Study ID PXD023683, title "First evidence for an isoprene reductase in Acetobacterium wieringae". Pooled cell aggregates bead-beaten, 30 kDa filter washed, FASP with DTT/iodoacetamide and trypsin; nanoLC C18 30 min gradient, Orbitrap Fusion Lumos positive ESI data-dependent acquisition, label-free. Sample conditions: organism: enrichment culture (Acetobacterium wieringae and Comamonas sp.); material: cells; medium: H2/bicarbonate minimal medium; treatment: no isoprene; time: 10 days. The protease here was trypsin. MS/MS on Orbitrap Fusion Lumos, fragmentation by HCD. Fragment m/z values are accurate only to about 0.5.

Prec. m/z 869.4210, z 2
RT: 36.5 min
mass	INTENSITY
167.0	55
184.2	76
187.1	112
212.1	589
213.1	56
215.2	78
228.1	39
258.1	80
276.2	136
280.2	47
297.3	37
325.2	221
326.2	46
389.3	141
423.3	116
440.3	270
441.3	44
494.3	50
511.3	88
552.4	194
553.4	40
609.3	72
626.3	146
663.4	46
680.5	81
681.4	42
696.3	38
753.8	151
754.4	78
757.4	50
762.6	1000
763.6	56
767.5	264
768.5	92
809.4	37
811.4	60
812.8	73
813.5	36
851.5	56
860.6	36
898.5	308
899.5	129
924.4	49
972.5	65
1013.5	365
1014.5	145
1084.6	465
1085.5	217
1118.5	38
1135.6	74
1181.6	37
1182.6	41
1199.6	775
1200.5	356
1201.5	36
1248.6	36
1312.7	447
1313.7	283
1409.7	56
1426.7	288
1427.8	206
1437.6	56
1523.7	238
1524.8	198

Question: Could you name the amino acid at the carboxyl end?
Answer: K = lysine.

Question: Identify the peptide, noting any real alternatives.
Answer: LTPNLDADMSQYLEK
Match probability: 0.99

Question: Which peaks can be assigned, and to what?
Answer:
276.2: y2
389.3: y3
552.4: y4
680.5: y5
767.5: y6
898.5: y7
1013.5: y8
1084.6: y9
1199.6: y10
1312.7: y11
1426.7: y12
1523.7: y13
762.6: y13++
215.2: b2
258.1: y2-H2O
663.4: y5-NH3
1181.6: y10-H2O
1182.6: y10-NH3
1409.7: y12-NH3
187.1: a2
511.3: a5
626.3: a6
860.6: precursor-H2O++
553.4: y4 M+1
681.4: y5 M+1
768.5: y6 M+1
899.5: y7 M+1
1014.5: y8 M+1
1085.5: y9 M+1
1200.5: y10 M+1
1313.7: y11 M+1
1427.8: y12 M+1
1524.8: y13 M+1

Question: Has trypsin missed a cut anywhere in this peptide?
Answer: None.

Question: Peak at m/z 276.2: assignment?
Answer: The peak at m/z 276.2 is y2: the last 2 residues (EK), charge 1+.

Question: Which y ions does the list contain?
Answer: y2, y3, y4, y5, y6, y7, y8, y9, y10, y11, y12 and y13.